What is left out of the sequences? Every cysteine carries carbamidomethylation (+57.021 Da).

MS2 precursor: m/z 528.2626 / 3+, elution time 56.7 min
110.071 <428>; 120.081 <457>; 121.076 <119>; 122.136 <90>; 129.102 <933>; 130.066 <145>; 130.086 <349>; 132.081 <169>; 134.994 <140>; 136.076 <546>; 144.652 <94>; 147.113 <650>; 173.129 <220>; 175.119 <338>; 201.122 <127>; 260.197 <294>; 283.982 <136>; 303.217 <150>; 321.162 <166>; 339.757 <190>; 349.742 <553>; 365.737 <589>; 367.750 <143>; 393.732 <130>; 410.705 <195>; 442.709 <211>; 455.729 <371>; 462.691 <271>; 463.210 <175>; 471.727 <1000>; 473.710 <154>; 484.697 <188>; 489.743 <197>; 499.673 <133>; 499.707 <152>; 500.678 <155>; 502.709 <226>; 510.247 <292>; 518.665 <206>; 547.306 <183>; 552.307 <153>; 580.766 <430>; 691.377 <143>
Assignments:
110.071	imm(H)
120.081	imm(F)
129.102	y1-H2O
130.086	y1-NH3
136.076	imm(Y)
147.113	y1
173.129	int(VT-CO)
201.122	int(VT)
260.197	y2
321.162	b5^2+
442.709	b7^2+
463.210	y7-NH3^2+
471.727	y7^2+
552.307	y4
580.766	b9^2+
Assignment: HRVTM[+15.9949]NEFEYLK
ID confidence: 0.75

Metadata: The sample originates from Homo sapiens. Proteins were digested with trypsin. These are HCD spectra acquired on Orbitrap Fusion Lumos.